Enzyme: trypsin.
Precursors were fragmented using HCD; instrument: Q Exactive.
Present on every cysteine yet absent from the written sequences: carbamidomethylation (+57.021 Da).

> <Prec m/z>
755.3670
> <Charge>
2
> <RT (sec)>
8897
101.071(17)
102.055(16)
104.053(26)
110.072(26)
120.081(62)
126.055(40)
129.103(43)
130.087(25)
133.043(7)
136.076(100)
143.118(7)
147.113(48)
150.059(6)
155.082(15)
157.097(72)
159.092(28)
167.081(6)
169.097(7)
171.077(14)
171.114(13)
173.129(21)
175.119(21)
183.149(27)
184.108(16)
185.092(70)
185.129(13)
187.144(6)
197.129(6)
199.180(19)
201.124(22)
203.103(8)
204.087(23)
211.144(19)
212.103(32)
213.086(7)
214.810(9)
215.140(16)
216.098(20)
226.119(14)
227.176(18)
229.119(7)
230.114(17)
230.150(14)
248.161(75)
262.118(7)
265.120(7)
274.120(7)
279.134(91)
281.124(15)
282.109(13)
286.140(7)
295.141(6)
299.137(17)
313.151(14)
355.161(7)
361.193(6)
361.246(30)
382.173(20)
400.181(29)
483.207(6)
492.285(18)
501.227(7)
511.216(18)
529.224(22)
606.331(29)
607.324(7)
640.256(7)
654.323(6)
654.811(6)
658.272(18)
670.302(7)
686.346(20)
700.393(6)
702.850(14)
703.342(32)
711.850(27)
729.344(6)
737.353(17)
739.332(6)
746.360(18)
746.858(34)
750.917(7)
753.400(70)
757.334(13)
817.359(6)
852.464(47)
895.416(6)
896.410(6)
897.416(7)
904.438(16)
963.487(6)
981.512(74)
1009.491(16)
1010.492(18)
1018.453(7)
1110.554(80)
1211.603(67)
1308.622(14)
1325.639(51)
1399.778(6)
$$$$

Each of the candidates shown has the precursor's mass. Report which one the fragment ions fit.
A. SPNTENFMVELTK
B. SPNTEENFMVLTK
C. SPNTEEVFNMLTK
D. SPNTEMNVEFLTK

The answer is SPNTEEVFNMLTK, option C. Matches (b and y ions) = 12 for A, 14 for B, 19 for C and 12 for D.

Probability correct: 0.99
Ions assigned:
immonium E	102.06
immonium M	104.05
immonium F	120.08
y1-H2O	129.10
y1-NH3	130.09
y1	147.11
a2	157.10
b2-H2O	167.08
internal PN-CO	184.11
b2	185.09
internal LT-CO	187.14
internal LT-H2O	197.13
internal EV-CO	201.12
internal PN	212.10
internal LT	215.14
internal NT	216.10
internal EV	229.12
y2-H2O	230.15
y2	248.16
internal FN	262.12
b3-H2O	281.12
b3-NH3	282.11
internal PNT-H2O	295.14
b3	299.14
internal PNT	313.15
y3	361.25
b4-H2O	382.17
b4	400.18
y4	492.29
b5-H2O	511.22
b5	529.22
y5	606.33
b6-H2O	640.26
y11-H2O++	654.32
y11-NH3++	654.81
b6	658.27
internal PNTEEV	670.30
y12-H2O++	702.85
y12-NH3++	703.34
y12++	711.85
a7	729.34
b7-H2O	739.33
precursor-H2O++	746.36
precursor-NH3++	746.86
y6	753.40
b7	757.33
y7	852.46
y8-H2O	963.49
y8	981.51
b9	1018.45
y9	1110.55
y10	1211.60
y11-NH3	1308.62
y11	1325.64